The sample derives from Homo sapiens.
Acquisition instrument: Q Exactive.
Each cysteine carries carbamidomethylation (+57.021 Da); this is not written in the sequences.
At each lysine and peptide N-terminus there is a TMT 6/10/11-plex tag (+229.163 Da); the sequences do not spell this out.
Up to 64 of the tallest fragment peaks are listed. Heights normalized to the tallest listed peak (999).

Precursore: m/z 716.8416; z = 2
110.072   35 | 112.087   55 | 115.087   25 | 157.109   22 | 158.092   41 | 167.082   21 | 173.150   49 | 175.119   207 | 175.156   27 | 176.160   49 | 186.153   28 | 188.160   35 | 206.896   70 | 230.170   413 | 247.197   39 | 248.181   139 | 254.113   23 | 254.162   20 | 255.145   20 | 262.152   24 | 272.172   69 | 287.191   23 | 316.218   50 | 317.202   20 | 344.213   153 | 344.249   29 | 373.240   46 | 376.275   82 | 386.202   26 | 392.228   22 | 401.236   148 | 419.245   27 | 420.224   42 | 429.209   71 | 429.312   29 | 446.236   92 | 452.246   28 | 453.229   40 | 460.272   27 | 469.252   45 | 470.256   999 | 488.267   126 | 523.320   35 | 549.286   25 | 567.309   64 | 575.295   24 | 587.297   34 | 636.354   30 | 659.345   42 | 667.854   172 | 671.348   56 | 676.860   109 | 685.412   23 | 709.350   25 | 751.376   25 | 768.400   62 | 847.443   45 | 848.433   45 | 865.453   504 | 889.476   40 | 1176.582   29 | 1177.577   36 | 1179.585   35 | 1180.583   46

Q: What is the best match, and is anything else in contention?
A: NGS[Phospho]PPPGAPSSR
Estimated confidence: very strong

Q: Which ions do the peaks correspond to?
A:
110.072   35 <unknown> | 112.087   55 <R-NH3 immonium> | 115.087   25 <unknown> | 157.109   22 <y1-H2O> | 158.092   41 <y1-NH3> | 167.082   21 <unknown> | 173.150   49 <unknown> | 175.119   207 <y1> | 175.156   27 <unknown> | 176.160   49 <unknown> | 186.153   28 <unknown> | 188.160   35 <unknown> | 206.896   70 <unknown> | 230.170   413 <whole tag> | 247.197   39 <unknown> | 248.181   139 <unknown> | 254.113   23 <unknown> | 254.162   20 <unknown> | 255.145   20 <unknown> | 262.152   24 <y2> | 272.172   69 <unknown> | 287.191   23 <unknown> | 316.218   50 <a1> | 317.202   20 <unknown> | 344.213   153 <b1> | 344.249   29 <unknown> | 373.240   46 <a2> | 376.275   82 <unknown> | 386.202   26 <unknown> | 392.228   22 <unknown> | 401.236   148 <b2> | 419.245   27 <unknown> | 420.224   42 <internal-PPPGA> | 429.209   71 <y4-NH3> | 429.312   29 <unknown> | 446.236   92 <y4> | 452.246   28 <unknown> | 453.229   40 <unknown> | 460.272   27 <unknown> | 469.252   45 <unknown> | 470.256   999 <b3-H3PO4> | 488.267   126 <unknown> | 523.320   35 <unknown> | 549.286   25 <unknown> | 567.309   64 <b4-H3PO4> | 575.295   24 <unknown> | 587.297   34 <unknown> | 636.354   30 <unknown> | 659.345   42 <unknown> | 667.854   172 <prec-H3PO4++> | 671.348   56 <y7> | 676.860   109 <unknown> | 685.412   23 <unknown> | 709.350   25 <unknown> | 751.376   25 <y8-NH3> | 768.400   62 <y8> | 847.443   45 <y9-H2O> | 848.433   45 <y9-NH3> | 865.453   504 <y9> | 889.476   40 <b8-H3PO4> | 1176.582   29 <unknown> | 1177.577   36 <unknown> | 1179.585   35 <unknown> | 1180.583   46 <unknown>

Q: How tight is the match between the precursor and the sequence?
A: theoretical_mz=716.8428; error=-1.7 ppm.

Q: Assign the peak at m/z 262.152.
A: The peak at m/z 262.152 belongs to y2, i.e. the last 2 residues (SR), charge 1+.

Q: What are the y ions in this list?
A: y1, y2, y4, y7, y8 and y9.

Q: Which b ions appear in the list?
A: b1 and b2.